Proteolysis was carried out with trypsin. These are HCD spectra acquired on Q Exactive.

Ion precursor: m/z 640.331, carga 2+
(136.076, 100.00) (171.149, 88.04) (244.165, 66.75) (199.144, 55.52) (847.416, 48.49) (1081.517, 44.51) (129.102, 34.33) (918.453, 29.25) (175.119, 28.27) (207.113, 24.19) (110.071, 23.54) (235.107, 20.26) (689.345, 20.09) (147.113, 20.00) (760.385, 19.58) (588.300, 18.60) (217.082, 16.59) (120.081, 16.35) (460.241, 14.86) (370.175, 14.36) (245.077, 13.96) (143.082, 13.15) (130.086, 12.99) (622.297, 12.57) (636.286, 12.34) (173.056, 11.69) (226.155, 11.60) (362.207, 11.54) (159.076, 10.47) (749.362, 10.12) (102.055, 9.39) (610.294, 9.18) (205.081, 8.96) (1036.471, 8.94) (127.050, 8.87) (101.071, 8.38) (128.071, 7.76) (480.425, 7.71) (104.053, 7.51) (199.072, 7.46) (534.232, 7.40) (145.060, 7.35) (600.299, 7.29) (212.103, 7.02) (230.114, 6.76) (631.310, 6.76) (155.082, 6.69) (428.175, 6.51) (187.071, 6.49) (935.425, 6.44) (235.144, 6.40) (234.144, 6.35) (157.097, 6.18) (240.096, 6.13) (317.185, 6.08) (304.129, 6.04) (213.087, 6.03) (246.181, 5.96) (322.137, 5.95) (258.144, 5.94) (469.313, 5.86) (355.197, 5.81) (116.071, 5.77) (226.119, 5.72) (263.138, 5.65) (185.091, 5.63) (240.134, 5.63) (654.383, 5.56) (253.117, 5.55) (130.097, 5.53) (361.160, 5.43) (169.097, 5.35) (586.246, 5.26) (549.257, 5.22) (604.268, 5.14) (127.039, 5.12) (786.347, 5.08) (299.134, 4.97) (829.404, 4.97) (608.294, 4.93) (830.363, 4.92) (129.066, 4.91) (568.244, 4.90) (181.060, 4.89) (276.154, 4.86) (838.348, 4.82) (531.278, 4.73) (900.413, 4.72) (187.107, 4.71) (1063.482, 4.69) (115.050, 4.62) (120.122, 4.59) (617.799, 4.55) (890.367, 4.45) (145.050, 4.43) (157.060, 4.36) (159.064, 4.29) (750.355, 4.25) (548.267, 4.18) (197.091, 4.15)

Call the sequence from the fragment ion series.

The precursor at m/z 640.331, charge 2+, has a neutral mass of 1278.647 Da.

y series, reading in from the C-terminus, initial value water plus a proton (19.018):
y1 147.113: +128.095 = K
y2 244.165: +97.052 = P
y4 460.241: +216.076 = a mass that would fit C + L/I, or D + T, or E + S
y5 531.278: +71.037 = A
y6 588.300: +57.022 = G
y7 689.345: +101.045 = T
y8 760.385: +71.040 = A
y9 847.416: +87.031 = S
y10 918.453: +71.037 = A
y11 1081.517: +163.064 = Y
What remains between the final y ion and the whole peptide (MH+)? 198.14 = maybe V + V

b series (read from the N-terminus; start 1.007, a proton):
b2 199.144: +198.137 = maybe V + V
b3 362.207: +163.063 = Y

These steps get as far as [gap 198.137]YASATGA[gap 216.076]PK, leaving the gaps open.

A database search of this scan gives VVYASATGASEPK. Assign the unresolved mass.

198.137: VV, 198.137 by calculation
216.076: SE, 216.075 by calculation
Calculated mass 1278.646 Da; observed 1278.647 Da.

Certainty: 99%
Fragment annotation: 101.071 internal-GA-CO, 102.055 Imm-E, 129.066 internal-GA, 129.102 y1-H2O, 130.086 y1-NH3, 136.076 Imm-Y, 147.113 y1, 159.076 internal-AS, 171.149 a2, 199.072 internal-SE-H2O, 199.144 b2, 207.113 internal-YA-CO, 212.103 internal-ASA-H2O, 217.082 internal-SE, 226.155 y2-H2O, 230.114 internal-ASA, 235.107 internal-YA, 235.144 internal-VY-CO, 244.165 y2, 263.138 internal-VY, 304.129 internal-YAS-H2O, 322.137 internal-YAS, 355.197 y3-H2O, 362.207 b3, 460.241 y4, 531.278 y5, 588.300 y6, 689.345 y7, 760.385 y8, 829.404 y9-H2O, 847.416 y9, 918.453 y10, 1081.517 y11